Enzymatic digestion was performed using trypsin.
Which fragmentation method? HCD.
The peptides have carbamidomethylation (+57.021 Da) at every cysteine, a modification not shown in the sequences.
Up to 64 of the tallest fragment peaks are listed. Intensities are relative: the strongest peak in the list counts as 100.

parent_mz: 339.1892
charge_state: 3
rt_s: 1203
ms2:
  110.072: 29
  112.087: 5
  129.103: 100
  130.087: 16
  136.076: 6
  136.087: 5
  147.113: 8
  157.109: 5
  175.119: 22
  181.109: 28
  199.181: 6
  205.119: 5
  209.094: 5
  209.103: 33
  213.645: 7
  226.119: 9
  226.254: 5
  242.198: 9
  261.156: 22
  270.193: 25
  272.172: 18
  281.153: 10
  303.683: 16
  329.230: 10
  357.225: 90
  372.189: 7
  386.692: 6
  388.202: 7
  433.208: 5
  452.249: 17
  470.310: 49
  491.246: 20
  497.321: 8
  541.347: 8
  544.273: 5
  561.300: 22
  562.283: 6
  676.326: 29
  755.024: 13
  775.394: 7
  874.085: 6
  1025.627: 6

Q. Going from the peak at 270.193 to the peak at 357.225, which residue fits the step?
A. gap=87.032; residue=serine (S); residue mass=87.032

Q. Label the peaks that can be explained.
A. y1 +K (147.113) | y2 +N (261.156) | y4 +TE (491.246) | y5 +A (562.283) | b2 +RL (270.193) | b3 +S (357.225) | y1-18 (129.103) | y1-17 (130.087) | y3-18 (372.189) | y5-18 (544.273) | a2 (242.198) | a3 (329.230) | R-17 immonium (112.087)

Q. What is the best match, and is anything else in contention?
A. {"RLSPATENK": 0.99}

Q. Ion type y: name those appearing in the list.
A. y1, y2, y4 and y5.

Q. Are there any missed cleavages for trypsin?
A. 1, on the C-terminal side of R1.

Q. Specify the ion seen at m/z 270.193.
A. Identity of m/z 270.193: b2 - the first 2 residues (RL), charge 1+.